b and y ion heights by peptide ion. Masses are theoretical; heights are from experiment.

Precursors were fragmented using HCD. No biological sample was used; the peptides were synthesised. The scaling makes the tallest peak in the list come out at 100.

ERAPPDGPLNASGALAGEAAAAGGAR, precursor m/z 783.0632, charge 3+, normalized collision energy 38
175.119 29 y1+
286.151 18 b2+
303.178 5 y3+
357.188 14 b3+
360.199 20 y4+
362.175 5 b7++
410.701 9 b8++
431.236 21 y5+
454.241 7 b4+
467.243 5 b9++
502.273 33 y6+
524.265 8 b10++
559.783 29 b11++
573.310 40 y7+
631.810 13 b13++
644.347 49 y8+
666.321 64 b6+
667.328 24 b14++
723.342 42 b7+
723.870 4 b15++
759.389 3 b16++
773.390 22 y9+
830.411 100 y10+
901.449 72 y11+
923.458 2 b20++
933.479 17 b9+
1014.533 20 y12+
1047.522 9 b10+
1085.570 8 y13+
1118.559 4 b11+
1142.591 15 y14+
1229.623 15 y15+
1262.612 4 b13+
1300.660 5 y16+
1333.650 12 b14+
1414.703 3 y17+

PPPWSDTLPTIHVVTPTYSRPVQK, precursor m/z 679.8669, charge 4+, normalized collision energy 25
147.113 31 y1+
195.113 32 b2+
275.171 4 y2+
439.248 5 y7++
478.245 6 b4+
504.616 82 y13+++
538.298 25 y9++
542.310 20 y14+++
588.822 20 y10++
608.344 86 y16+++
638.356 92 y11++
646.039 6 y17+++
671.843 100 b12++
687.891 98 y12++
721.377 54 b13++
747.074 12 y20+++
756.420 75 y13++
770.912 14 b14++
781.352 15 b7+
812.962 13 y14++
814.765 13 b22+++
821.435 17 b15++
841.452 75 y22+++
857.452 43 b23+++
863.486 21 y15++
873.802 12 y23+++
877.489 8 y7+
894.436 28 b8+
912.012 32 y16++
920.486 12 b17++
1075.589 12 y9+
1076.592 9 y19++
1092.536 11 b10+
1205.620 13 b11+
1275.706 8 y11+

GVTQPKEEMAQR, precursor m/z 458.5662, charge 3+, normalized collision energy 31
157.097 18 b2+
175.119 10 y1+
258.145 2 b3+
303.178 5 y2+
374.215 17 y3+
435.222 3 b8++
446.221 15 y7++
494.748 100 y8++
505.255 16 y4+
600.290 4 b11++
609.301 21 y10++
634.298 16 y5+
763.340 37 y6+
869.436 3 b8+
891.435 9 y7+
988.488 47 y8+

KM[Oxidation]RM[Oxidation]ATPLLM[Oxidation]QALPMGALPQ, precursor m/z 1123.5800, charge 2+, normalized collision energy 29
147.076 11 y1+
244.129 100 y2+
357.213 8 y3+
650.311 2 b5+
710.859 6 b12++
713.365 24 y7+
751.359 4 b6+
767.401 15 b13++
909.958 4 b16++
945.477 16 b17++
961.496 4 b8+
1002.019 27 b18++
1050.545 4 b19++
1074.580 3 b9+
1495.801 3 y14+
1533.795 16 b13+
1818.910 2 b16+

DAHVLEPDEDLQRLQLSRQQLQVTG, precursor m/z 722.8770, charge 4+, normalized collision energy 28
177.087 62 y2+
187.071 6 b2+
276.155 6 y3+
324.130 38 b3+
423.199 31 b4+
536.283 18 b5+
665.325 35 b6+
791.403 22 b20+++
829.098 41 b21+++
871.784 100 b22+++
904.807 49 b23+++

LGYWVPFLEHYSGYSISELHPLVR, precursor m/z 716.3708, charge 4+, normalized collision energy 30
171.113 4 b2+
175.119 9 y1+
311.195 4 y5++
334.176 16 b3+
432.259 3 y7++
475.775 3 y8++
484.324 41 y4+
520.255 11 b4+
532.317 3 y9++
575.833 3 y10++
586.637 3 y15+++
619.324 8 b5+
621.383 17 y5+
667.346 3 y17+++
729.391 7 y13++
734.467 3 y6+
748.720 100 y19+++
781.743 24 y20+++
810.923 4 y14++
863.510 3 y7+
879.452 14 y15++
943.973 7 y16++
950.542 21 y8+
1000.515 8 y17++
1122.576 39 y19++
1150.658 3 y10+
1313.721 3 y11+

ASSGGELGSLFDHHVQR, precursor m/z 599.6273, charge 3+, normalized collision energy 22
159.076 30 b2+
175.119 3 y1+
303.130 2 b4+
303.178 1 y2+
338.686 3 y5++
360.151 1 b5+
469.733 3 y7++
489.194 3 b6+
526.275 3 y8++
539.305 1 y4+
569.791 5 y9++
598.302 57 y10++
602.278 4 b7+
654.844 32 y11++
676.364 3 y5+
698.318 1 b14++
719.365 16 y12++
746.332 1 b9+
747.876 28 y13++
776.387 43 y14++
811.882 2 b16++
819.903 100 y15++
863.419 13 y16++

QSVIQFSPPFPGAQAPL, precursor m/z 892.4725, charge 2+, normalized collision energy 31
216.098 8 b2+
229.155 100 y2+
300.192 13 y3+
315.166 17 b3+
428.250 7 y4+
653.362 26 y7+
703.377 5 b6+
790.409 8 b7+
994.536 40 y10+
1081.568 5 y11+
1131.583 11 b10+

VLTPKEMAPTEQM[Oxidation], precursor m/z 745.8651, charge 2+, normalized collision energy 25
166.053 44 y1+
213.160 100 b2+
294.112 36 y2+
314.207 57 b3+
423.154 5 y3+
589.265 53 y10++
599.313 4 b11++
621.255 77 y5+
639.789 39 y11++
663.342 4 b12++
668.398 8 b6+
692.292 16 y6+
799.438 13 b7+
823.332 6 y7+
870.475 53 b8+
1068.576 11 b10+
1080.470 4 y9+
1177.523 75 y10+
1197.618 20 b11+
1278.570 35 y11+
1325.677 9 b12+

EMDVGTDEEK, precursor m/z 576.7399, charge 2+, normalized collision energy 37
147.113 25 y1+
276.155 23 y2+
405.198 20 y3+
520.225 22 y4+
621.273 14 y5+
678.294 100 y6+
777.362 21 y7+
892.389 28 y8+